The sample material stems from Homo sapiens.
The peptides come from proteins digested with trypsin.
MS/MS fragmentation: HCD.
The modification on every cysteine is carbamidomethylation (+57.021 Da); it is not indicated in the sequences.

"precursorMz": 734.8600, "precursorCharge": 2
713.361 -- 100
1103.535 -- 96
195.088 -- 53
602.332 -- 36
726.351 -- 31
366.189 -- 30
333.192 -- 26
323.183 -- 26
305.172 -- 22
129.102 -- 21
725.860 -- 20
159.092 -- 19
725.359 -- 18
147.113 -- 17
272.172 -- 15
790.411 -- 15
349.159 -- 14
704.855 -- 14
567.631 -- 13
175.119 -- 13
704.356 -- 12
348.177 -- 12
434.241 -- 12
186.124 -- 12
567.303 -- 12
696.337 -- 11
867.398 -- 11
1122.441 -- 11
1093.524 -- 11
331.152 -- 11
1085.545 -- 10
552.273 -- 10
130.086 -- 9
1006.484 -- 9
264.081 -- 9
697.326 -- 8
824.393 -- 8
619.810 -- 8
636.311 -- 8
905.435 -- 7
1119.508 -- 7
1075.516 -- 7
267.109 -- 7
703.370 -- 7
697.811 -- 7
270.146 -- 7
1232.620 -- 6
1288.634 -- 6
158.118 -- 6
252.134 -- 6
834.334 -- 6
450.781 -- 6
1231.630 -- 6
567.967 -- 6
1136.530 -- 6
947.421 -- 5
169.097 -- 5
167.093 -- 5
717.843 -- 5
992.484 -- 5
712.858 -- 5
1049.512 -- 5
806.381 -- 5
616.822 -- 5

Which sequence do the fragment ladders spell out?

Neutral mass 1467.705 Da (precursor m/z 734.8600, 2+).

Take water plus a proton (19.018) as the start and read the y series from the C-terminus:
y1 147.113: +128.095 = K
y2 333.192: +186.079 = W
y3 434.241: +101.049 = T
y5 602.332: +168.091 = perhaps A + P (order unknown)
y6 703.370: +101.038 = T
y7 790.411: +87.041 = S
y8 905.435: +115.024 = D
y9 1006.484: +101.049 = T
y10 1103.535: +97.051 = P
y11 1231.630: +128.095 = K
The whole peptide (MH+) lies 237.08 above the last y ion, matching a gap (residues unknown)

The b ions, taken from the N-terminus, build up from a proton (1.007):
b 366.189: +365.182 = a gap (residues unknown)
b 867.398: +501.209 = a gap (residues unknown)
b 1136.530: +269.132 = a gap (residues unknown)
From the last b ion to the whole peptide (MH+ - H2O): 314.17 = perhaps K + W (order unknown)

From these steps alone: {237.08}KPTDST{168.091}TWK.

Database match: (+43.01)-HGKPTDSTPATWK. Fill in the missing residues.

237.08 = (+43.01)-HG (calculated 237.086)
168.091 = PA (calculated 168.090)
The whole peptide comes to 1467.711 Da, against 1467.705 measured.

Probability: 99%
Ion assignments: 129.102 is y_1-18, 130.086 is y_1-17, 147.113 is y_1, 159.092 is immonium W, 169.097 is PA internal, 186.124 is GK internal, 252.134 is TPA-18 internal, 270.146 is TPA internal, 331.152 is b_6-18(2+), 333.192 is y_2, 348.177 is b_3-18, 349.159 is b_3-17, 366.189 is b_3, 434.241 is y_3, 552.273 is y_10(2+), 602.332 is y_5, 636.311 is y_12-17(2+), 703.370 is y_6, 725.860 is prec-18(2+), 726.351 is prec-17(2+), 790.411 is y_7, 867.398 is b_8, 905.435 is y_8, 947.421 is b_9-17, 1006.484 is y_9, 1103.535 is y_10, 1119.508 is b_11-17, 1136.530 is b_11, 1231.630 is y_11